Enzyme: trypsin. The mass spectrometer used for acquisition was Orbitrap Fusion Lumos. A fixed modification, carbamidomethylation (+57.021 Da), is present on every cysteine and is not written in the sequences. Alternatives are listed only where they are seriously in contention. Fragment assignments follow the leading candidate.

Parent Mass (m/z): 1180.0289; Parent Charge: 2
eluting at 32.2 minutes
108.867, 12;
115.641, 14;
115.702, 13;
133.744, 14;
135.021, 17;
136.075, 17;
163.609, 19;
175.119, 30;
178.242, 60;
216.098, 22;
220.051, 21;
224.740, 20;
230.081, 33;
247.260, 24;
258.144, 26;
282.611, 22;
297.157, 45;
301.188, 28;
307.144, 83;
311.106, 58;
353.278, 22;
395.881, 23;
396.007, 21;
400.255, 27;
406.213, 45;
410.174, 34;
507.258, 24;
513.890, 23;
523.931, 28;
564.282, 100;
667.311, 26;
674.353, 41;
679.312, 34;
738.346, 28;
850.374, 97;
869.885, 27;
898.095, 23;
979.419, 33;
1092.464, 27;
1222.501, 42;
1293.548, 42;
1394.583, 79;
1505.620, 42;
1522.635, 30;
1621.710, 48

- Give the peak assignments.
  136.075 = immonium Y | 216.098 = internal-ASG | 258.144 = b3 | 297.157 = b4-18 | 307.144 = y2 | 311.106 = internal-YM(ox) | 406.213 = y3 | 410.174 = internal-YM(ox)V | 507.258 = y4 | 564.282 = y5 | 674.353 = b7-64 | 679.312 = y6 | 738.346 = b7 | 850.374 = y8 | 979.419 = y9 | 1222.501 = y11 | 1293.548 = y12 | 1394.583 = y13 | 1505.620 = y14-17 | 1522.635 = y14 | 1621.710 = y15

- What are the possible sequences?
  VASGIYM(ox)VQTADQEGNN(deam)GTVCK, near certain, 98%

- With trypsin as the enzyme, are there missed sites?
  None.

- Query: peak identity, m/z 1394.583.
  That's y13 at m/z 1394.583, in other words the last 13 residues (TADQEGNNGTVCK), charge 1+.

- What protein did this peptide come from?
  Por secretion system protein (CTM58_08000, A0A2M8TVR2), residues 649 to 670 (not unique: other genes encoding it, 12).